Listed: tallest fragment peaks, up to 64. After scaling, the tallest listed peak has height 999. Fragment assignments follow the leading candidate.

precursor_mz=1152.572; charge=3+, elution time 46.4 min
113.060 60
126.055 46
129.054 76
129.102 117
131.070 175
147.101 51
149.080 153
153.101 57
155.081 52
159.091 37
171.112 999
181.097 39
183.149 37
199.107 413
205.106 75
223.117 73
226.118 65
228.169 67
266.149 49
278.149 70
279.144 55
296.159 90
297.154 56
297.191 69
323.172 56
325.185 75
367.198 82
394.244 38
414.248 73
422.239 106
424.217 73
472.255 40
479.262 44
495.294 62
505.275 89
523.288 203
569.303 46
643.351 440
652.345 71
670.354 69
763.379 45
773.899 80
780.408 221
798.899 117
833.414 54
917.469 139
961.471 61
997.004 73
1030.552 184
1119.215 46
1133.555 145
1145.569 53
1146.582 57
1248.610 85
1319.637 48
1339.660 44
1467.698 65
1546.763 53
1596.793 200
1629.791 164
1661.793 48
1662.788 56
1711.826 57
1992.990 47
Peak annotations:
| m/z | ion |
|---|---|
| 643.351 | y(6) |
| 780.408 | y(7) +H |
| 917.469 | y(8) +H |
| 1030.552 | y(9) +I |
| 1145.569 | y(10) +D |
| 1339.660 | y(12) +GH |
| 1596.793 | y(15) +GSL |
| 798.899 | y(15)++ |
| 1711.826 | y(16) +N(+0.98) |
| 1992.990 | y(19) +PIA |
| 997.004 | y(19)++ |
| 199.107 | b(2) +TP |
| 296.159 | b(3) +P |
| 367.198 | b(4) +A |
| 424.217 | b(5) +G |
| 523.288 | b(6) +V |
| 670.354 | b(7) +F |
| 833.414 | b(8) +Y |
| 961.471 | b(9) +Q |
| 129.102 | y(1)-H2O |
| 763.379 | y(7)-NH3 |
| 181.097 | b(2)-H2O |
| 278.149 | b(3)-H2O |
| 505.275 | b(6)-H2O |
| 652.345 | b(7)-H2O |
| 171.112 | a(2) |
| 495.294 | a(6) |
| 226.118 | internal PAG |
| 266.149 | internal PPA |
| 323.172 | internal PPAG |
| 325.185 | internal PAGV |
| 422.239 | internal PPAGV |
| 472.255 | internal PAGVF |
| 569.303 | internal PPAGVF |
| 159.091 | immonium W |
| 1146.582 | y(10) isotope |
ID: TPPAGVFYQGWSATPIAN(+0.98)GSLGHDIHHPRGDAK
Assignment confidence: secure, 98%
Backbone bonds with an ion: 17 of 32
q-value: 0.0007
Precursor neutral mass: 3454.694 Da
Residues whose order the peaks leave open: T1-P2, G10-T14, P15-A17, G19-L21, G22-H23, P28-K33

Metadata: Proteins were subjected to digestion with trypsin. MS instrument: Q Exactive | fragmentation: HCD.